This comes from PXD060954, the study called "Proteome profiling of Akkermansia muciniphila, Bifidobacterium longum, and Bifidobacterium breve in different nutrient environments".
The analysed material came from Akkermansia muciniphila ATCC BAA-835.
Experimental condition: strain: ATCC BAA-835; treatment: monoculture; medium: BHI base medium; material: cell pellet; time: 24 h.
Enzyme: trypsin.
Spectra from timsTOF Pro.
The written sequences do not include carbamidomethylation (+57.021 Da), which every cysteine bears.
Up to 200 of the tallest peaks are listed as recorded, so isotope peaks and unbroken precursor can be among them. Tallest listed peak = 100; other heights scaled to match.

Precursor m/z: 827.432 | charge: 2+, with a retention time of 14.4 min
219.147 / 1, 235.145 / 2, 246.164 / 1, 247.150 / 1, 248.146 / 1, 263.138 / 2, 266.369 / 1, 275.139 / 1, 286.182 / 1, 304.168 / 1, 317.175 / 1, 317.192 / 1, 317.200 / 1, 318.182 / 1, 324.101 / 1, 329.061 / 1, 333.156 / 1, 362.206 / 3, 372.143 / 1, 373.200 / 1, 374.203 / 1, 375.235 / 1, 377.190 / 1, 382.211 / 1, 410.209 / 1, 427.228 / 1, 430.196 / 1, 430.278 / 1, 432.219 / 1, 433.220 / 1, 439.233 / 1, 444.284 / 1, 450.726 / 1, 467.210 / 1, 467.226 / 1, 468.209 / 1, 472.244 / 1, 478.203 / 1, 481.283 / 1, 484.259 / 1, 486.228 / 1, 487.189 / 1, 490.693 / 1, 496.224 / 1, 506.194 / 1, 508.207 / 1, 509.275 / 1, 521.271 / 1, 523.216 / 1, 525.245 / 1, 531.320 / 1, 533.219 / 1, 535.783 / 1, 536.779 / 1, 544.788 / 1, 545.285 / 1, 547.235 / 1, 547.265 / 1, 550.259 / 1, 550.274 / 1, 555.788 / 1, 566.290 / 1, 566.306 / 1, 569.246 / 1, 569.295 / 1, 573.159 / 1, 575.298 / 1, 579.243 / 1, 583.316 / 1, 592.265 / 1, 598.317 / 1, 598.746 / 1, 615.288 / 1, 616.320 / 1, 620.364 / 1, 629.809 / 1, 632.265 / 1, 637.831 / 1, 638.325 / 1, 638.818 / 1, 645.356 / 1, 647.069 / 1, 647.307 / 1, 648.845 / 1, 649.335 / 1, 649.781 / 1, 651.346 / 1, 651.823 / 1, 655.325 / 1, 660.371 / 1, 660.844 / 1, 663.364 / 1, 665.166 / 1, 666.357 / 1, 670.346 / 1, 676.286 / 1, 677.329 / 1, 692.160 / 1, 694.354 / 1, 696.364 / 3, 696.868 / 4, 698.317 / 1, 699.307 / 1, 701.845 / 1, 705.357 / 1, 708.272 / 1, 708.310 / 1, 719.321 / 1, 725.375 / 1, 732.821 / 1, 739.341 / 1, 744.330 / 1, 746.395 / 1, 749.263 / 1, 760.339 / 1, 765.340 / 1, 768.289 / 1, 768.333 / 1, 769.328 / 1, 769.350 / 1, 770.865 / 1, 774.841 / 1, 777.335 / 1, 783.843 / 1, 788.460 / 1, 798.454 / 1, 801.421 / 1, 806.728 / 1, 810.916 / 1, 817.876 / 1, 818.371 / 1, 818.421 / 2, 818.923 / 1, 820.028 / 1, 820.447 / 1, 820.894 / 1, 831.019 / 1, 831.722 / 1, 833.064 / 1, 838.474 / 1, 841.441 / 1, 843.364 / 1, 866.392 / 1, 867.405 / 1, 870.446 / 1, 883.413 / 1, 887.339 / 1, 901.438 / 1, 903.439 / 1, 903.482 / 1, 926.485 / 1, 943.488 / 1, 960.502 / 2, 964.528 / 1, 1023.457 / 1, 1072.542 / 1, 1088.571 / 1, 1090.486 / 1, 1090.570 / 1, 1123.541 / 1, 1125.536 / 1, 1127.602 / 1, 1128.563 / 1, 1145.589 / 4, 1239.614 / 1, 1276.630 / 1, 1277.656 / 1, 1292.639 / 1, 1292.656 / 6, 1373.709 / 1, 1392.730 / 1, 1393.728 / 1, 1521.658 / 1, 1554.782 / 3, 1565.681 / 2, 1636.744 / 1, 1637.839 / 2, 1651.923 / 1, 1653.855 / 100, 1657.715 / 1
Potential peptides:
1) VYVFGQGDKETLAAR | 90%
Mods: none; Calculated mass: 1652.8522 Da; Bonds covered: 12 of 14; From protein: Uncharacterized protein (Amuc_0533, B2UP01); Position in protein: 137-151
Peaks accounted for: a2 235.145, b2 263.138, y3 317.192, int FGQ 333.156, b3 362.206, int YVF 410.209, y4 430.278, int VFGQ 432.219, int YVFG 467.226, y9-NH3++ 472.244, b4 509.275, y5 531.320, y10-H2O++ 535.783, y10++ 544.788, y10++ isotope 545.285, b5 566.290, y12-H2O++ 637.831, y6 660.371, a6 666.357, b6-NH3 677.329, b6 694.354, y13++ 696.364, y13++ isotope 696.868, y7 788.460, prec-H2O++ 818.421, prec-H2O++ isotope 818.923, b8 866.392, y8 903.482, y9-NH3 943.488, y9 960.502, y10 1088.571, b10 1123.541, y11-NH3 1128.563, y11 1145.589, y12 1292.656, y13-H2O 1373.709, y14 1554.782, prec 1653.855